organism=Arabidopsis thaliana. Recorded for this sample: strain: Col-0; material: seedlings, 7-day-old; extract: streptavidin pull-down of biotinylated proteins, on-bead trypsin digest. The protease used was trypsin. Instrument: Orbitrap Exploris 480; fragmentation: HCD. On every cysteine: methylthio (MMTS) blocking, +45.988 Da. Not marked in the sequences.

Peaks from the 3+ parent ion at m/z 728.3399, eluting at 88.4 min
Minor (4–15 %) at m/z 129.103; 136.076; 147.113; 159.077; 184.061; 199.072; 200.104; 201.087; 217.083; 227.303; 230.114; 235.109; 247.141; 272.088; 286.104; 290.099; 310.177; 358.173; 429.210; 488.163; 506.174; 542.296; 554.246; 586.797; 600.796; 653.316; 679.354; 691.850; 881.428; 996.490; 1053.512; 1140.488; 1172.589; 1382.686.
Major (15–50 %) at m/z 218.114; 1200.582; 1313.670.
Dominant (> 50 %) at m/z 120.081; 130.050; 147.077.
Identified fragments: 147.077 is y1+, 218.114 is y2+, 159.077 is b2+, 230.114 is b3+, 358.173 is b4+, 429.210 is b5+, 542.296 is b6+, 679.354 is b7+, 996.490 is b10+, 1053.512 is b11+, 1200.582 is b12+, 600.796 is b12++, 1313.670 is b13+, 130.050 is y1-NH3+, 200.104 is y2-H2O+, 201.087 is y2-NH3+, 1382.686 is b14-H2O+, 691.850 is b14-H2O++, 1172.589 is a12+, 199.072 is internal SE-H2O, 217.083 is internal SE, 272.088 is internal SSD-H2O, 290.099 is internal SSD, 120.081 is imm F, 136.076 is imm Y
Proposed peptide: TGAQAIHPGYGFLSESSDFAQ (near certain)
Modified residues: none; Formula: C97H139N25O33; Explained intensity: 83%; Bond coverage: 12 of 20; Cleavage: one end was not made by the enzyme